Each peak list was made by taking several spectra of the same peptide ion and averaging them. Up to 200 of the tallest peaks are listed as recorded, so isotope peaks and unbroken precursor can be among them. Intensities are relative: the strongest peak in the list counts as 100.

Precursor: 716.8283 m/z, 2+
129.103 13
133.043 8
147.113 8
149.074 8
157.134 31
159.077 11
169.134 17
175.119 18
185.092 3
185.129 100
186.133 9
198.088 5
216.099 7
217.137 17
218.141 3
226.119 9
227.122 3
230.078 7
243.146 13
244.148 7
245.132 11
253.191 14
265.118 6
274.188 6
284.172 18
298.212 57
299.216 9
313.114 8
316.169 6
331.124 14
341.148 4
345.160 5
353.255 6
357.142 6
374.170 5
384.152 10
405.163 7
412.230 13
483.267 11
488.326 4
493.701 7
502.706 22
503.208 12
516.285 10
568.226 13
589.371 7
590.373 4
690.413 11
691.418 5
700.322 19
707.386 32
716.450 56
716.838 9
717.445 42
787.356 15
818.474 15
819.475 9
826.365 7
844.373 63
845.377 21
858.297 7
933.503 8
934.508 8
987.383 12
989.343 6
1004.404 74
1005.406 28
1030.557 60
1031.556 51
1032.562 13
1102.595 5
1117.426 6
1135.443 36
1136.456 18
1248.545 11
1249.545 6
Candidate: IALMC(+57.02)GSGC(+57.02)AGAHK (prob. 99%)
PTMs: carbamidomethylation on C5 and carbamidomethylation on C9
Chemical formula: C57H97N19O18S3
Monoisotopic mass: 1431.6421 Da
Matched intensity: 55%
Bonds covered: 10 of 13
Taxon: Escherichia coli
Stretches of unproven order: I1-A2, G8-C9, G11-A12
What each peak is:
- b2, 185.129
- y10, 1004.404
- y9, 844.373
- b3, 298.212
- y11, 1135.443
- a2, 157.134
- y10 isotope, 1005.406
- y10++, 502.706
- y9 isotope, 845.377
- y7, 700.322
- y2, 284.172
- y11 isotope, 1136.456
- internal LM-CO, 217.137
- y8, 787.356
- y4, 412.230
- y1-H2O, 129.103
- y11++, 568.226
- y10++ isotope, 503.208
- y10-NH3, 987.383
- internal LM, 245.132
- y5, 483.267
- b2 isotope, 186.133
- b3 isotope, 299.216
- prec++, 716.838
- C(cam) immonium, 133.043
- y1, 147.113
- y9-H2O, 826.365
- y10-H2O++, 493.701
- internal LMC(+57.02), 405.163
- internal ALM, 316.169
- y11-H2O, 1117.426
- internal LM-CO isotope, 218.141

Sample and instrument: Material from Escherichia coli was analysed. Fragmented using HCD.